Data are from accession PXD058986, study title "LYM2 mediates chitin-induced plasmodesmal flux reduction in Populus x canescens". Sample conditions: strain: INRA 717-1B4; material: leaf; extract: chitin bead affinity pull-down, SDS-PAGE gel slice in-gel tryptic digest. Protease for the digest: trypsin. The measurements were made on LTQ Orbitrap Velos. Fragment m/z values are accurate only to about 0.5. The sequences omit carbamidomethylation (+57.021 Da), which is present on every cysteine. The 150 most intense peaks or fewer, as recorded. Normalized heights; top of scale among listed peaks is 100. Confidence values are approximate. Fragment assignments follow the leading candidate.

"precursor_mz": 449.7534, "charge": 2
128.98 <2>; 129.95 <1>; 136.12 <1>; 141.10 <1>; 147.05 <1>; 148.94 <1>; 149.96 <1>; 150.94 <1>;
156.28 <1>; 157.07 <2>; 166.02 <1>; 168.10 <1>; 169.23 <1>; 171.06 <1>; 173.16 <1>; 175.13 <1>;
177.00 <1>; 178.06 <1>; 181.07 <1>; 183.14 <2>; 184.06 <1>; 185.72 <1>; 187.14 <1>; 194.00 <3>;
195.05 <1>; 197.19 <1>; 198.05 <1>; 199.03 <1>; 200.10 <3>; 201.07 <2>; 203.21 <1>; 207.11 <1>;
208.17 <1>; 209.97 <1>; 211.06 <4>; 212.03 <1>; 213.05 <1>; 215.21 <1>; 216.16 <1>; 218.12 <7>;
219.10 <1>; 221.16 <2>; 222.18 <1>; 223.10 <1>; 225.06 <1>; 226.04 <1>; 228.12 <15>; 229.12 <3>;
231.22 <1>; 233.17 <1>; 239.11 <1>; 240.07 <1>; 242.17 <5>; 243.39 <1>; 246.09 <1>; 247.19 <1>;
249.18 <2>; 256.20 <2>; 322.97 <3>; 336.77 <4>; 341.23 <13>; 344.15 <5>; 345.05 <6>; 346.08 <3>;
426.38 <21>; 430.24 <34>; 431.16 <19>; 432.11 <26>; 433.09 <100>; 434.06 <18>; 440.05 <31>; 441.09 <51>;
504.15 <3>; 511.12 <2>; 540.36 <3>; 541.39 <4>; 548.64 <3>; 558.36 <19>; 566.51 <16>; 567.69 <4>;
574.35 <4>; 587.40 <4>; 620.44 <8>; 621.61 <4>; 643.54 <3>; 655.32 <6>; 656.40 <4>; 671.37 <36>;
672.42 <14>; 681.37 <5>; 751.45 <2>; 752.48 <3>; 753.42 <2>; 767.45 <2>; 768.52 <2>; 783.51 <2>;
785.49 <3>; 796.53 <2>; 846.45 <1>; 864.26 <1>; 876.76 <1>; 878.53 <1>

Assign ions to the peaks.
[(218.12, "y2"), (430.24, "y4"), (558.36, "y5"), (671.37, "y6"), (785.49, "y7"), (228.12, "b2"), (341.23, "b3"), (566.51, "b5"), (681.37, "b6"), (752.48, "b7"), (540.36, "y5-H2O"), (211.06, "b2-NH3"), (441.09, "prec-H2O++"), (567.69, "b5 M+1"), (672.42, "y6 M+1"), (753.42, "b7 M+1")]

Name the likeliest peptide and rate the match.
LNLQPDAK, probability 0.99

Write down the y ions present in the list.
y2, y4, y5, y6 and y7.

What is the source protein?
DNA damage-binding protein 1a isoform X1 (D5086_0000120220, A0A4U5QEF6), residues 328 to 335; it is shared, with other genes numbering 1.

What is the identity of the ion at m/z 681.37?
Peak at m/z 681.37, assigned b6: the first 6 residues (LNLQPD), charge 1+.